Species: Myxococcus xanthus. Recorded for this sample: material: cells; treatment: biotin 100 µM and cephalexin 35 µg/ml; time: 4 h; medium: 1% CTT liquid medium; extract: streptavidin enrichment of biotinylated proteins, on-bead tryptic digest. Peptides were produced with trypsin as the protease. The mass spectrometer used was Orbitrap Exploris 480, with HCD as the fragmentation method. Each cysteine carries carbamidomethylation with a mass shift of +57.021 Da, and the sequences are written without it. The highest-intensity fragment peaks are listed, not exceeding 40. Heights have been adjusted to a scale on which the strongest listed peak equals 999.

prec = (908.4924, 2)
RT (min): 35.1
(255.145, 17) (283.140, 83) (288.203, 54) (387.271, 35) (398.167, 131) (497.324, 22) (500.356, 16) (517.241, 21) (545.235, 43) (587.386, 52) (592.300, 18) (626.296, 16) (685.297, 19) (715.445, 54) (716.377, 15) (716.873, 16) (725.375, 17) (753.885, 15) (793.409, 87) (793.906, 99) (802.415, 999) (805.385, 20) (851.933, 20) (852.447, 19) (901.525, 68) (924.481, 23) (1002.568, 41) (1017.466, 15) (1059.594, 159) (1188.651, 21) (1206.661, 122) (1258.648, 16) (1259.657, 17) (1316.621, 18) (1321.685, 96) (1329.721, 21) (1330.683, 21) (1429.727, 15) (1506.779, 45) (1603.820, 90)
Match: LVPGQDFGTWQSLVLR (0.99)
Mods: none
Formula: C84H130N22O23
Monoisotopic mass: 1814.9679 Da
Intensity explained: 89%
Measured neutral mass: 1814.970 Da
Peak identities:
* 283.140 = int(PGQ)
* 288.203 = y2
* 387.271 = y3
* 398.167 = int(PGQD)
* 500.356 = y4
* 545.235 = int(PGQDF)
* 587.386 = y5
* 715.445 = y6
* 716.377 = y12-H2O++
* 716.873 = y12-H2O++ M+1
* 725.375 = y12++
* 753.885 = y13++
* 793.409 = y14-H2O++
* 793.906 = y14-NH3++
* 802.415 = y14++
* 901.525 = y7
* 1002.568 = y8
* 1059.594 = y9
* 1188.651 = y10-H2O
* 1206.661 = y10
* 1316.621 = b12
* 1321.685 = y11
* 1506.779 = y13
* 1603.820 = y14